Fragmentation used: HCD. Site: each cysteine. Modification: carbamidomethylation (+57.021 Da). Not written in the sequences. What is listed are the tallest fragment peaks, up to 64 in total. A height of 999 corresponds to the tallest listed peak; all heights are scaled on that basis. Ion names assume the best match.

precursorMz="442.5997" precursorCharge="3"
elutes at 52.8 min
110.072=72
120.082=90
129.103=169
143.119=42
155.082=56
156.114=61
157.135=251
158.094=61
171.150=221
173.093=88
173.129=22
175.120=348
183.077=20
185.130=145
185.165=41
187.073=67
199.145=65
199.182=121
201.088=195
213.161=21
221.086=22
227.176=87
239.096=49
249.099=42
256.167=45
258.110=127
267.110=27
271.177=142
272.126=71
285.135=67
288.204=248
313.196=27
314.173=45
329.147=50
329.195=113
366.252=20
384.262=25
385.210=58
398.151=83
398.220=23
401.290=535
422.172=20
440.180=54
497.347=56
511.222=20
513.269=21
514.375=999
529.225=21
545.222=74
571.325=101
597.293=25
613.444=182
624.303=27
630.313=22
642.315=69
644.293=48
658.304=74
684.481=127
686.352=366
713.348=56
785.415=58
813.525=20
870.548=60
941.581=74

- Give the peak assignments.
  175.120 is y(1), 288.204 is y(2), 401.290 is y(3), 514.375 is y(4), 613.444 is y(5), 684.481 is y(6), 813.525 is y(7), 870.548 is y(8), 941.581 is y(9), 185.130 is b(2), 256.167 is b(3), 385.210 is b(4), 513.269 is b(6), 642.315 is b(7), 713.348 is b(8), 158.094 is y(1)-NH3, 271.177 is y(2)-NH3, 384.262 is y(3)-NH3, 497.347 is y(4)-NH3, 624.303 is b(7)-H2O, 157.135 is a(2), 173.093 is internal-AE-CO, 183.077 is internal-AE-H2O, 185.165 is internal-VL-CO, 187.073 is internal-GE, 199.182 is internal-LL-CO, 201.088 is internal-AE, 213.161 is internal-VL, 227.176 is internal-LL, 258.110 is internal-EAG, 272.126 is internal-AEA, 314.173 is internal-LAE, 329.147 is internal-AEAG

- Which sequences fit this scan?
  ALAEAGEAVLLLR
Estimated probability: 0.99

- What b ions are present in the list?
  b2, b3, b4, b6, b7 and b8.

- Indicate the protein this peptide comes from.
  Uncharacterized protein KIAA2013 (KIAA2013, Q8IYS2), residues 133 to 145.

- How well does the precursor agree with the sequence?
  The deviation from the calculated m/z of 442.5978 is +4.4 ppm.